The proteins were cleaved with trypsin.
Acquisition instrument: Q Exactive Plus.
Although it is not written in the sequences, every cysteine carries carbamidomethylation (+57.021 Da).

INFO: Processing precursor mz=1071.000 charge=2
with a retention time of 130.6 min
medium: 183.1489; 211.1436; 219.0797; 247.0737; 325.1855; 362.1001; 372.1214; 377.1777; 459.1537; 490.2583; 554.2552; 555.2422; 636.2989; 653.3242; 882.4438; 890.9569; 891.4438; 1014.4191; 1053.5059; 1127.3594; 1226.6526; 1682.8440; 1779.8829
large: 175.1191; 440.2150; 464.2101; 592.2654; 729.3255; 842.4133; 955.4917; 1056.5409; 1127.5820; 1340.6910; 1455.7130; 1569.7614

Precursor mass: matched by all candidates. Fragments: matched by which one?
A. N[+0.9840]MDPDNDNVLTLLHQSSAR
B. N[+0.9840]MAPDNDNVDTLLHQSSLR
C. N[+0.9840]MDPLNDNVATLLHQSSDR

Answer: C
Matches among the b and y ions: 6 for A, 2 for B and 19 for C.

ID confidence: high
Peak assignments:
175.12	y1
377.18	y3
464.21	y4
592.27	y5
729.33	y6
842.41	y7
955.49	y8
1056.54	y9
1127.58	y10
1226.65	y11
1340.69	y12
1455.71	y13
1569.76	y14
1682.84	y15
1779.88	y16
247.07	b2
362.10	b3
459.15	b4
1014.42	b9
219.08	a2
183.15	internal-PL-CO
211.14	internal-PL
325.19	internal-PLN
440.22	internal-DPLN
554.26	internal-PLNDN
653.32	internal-PLNDNV